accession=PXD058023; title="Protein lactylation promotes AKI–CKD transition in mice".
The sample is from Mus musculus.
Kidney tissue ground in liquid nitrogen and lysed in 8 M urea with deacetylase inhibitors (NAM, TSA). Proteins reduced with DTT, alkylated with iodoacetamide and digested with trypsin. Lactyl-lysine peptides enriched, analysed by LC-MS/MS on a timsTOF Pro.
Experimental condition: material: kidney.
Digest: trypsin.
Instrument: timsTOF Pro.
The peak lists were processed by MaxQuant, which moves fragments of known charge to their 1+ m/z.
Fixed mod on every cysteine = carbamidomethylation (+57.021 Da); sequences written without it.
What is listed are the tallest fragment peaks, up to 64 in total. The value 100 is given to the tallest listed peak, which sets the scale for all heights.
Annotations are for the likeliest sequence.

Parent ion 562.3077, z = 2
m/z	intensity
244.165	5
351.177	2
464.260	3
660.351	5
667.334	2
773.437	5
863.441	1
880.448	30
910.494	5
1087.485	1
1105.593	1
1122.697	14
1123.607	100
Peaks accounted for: {"y2": 244.165, "y5": 660.351, "y6": 773.437, "y7": 910.494, "b4": 351.177, "b5": 464.260, "b8": 880.448, "p": 1123.607}
Candidates, best first: {"GGVHLTK(+72.02)DPK": "40%", "something unlisted": "60%"}